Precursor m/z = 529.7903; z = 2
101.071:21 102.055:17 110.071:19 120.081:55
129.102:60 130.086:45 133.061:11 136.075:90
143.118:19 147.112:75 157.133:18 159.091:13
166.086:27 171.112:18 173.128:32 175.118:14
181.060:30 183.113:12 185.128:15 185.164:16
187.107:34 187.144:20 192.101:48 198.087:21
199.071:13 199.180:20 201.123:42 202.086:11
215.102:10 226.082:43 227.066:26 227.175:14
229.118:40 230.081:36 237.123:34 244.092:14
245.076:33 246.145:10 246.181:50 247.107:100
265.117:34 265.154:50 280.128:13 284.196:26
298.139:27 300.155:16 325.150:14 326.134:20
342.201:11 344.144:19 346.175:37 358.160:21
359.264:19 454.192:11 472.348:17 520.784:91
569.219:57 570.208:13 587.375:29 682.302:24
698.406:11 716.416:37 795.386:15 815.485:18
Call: QDVEDIIVK
Assignment confidence: secure, 99%
Also possible: none
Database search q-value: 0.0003; Source protein: non-specific serine/threonine protein kinase (bma-unc-22, A0A0K0JSP5); Protein positions: 2287-2295; Taxon: Brugia malayi; Stretches of unproven order: Q1-D2
Explained peaks:
101.071:21(a_1) 102.055:17(imm E) 110.071:19(unassigned) 120.081:55(unassigned)
129.102:60(y_1-18) 130.086:45(y_1-17) 133.061:11(unassigned) 136.075:90(unassigned)
143.118:19(unassigned) 147.112:75(y_1) 157.133:18(unassigned) 159.091:13(unassigned)
166.086:27(unassigned) 171.112:18(unassigned) 173.128:32(unassigned) 175.118:14(unassigned)
181.060:30(unassigned) 183.113:12(unassigned) 185.128:15(unassigned) 185.164:16(unassigned)
187.107:34(unassigned) 187.144:20(unassigned) 192.101:48(unassigned) 198.087:21(unassigned)
199.071:13(unassigned) 199.180:20(unassigned) 201.123:42(unassigned) 202.086:11(unassigned)
215.102:10(unassigned) 226.082:43(b_2-18) 227.066:26(b_2-17) 227.175:14(unassigned)
229.118:40(unassigned) 230.081:36(unassigned) 237.123:34(unassigned) 244.092:14(b_2)
245.076:33(unassigned) 246.145:10(unassigned) 246.181:50(y_2) 247.107:100(unassigned)
265.117:34(unassigned) 265.154:50(unassigned) 280.128:13(unassigned) 284.196:26(unassigned)
298.139:27(unassigned) 300.155:16(unassigned) 325.150:14(b_3-18) 326.134:20(b_3-17)
342.201:11(int DII) 344.144:19(int DVE) 346.175:37(unassigned) 358.160:21(int EDI)
359.264:19(y_3) 454.192:11(b_4-18) 472.348:17(y_4) 520.784:91(p-18^2+)
569.219:57(b_5-18) 570.208:13(b_5-17) 587.375:29(y_5) 682.302:24(b_6-18)
698.406:11(y_6-18) 716.416:37(y_6) 795.386:15(b_7-18) 815.485:18(y_7)

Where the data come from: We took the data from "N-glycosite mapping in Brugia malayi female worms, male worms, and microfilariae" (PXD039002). Sample origin: Brugia malayi. Conditions of this sample: material: microfilariae; time: microfilariae; treatment: PNGase F deglycosylation in 18O water; extract: total tryptic peptides (no enrichment). Peptides were generated by digestion with trypsin. The instrument in this experiment was Q Exactive; ions were fragmented by HCD.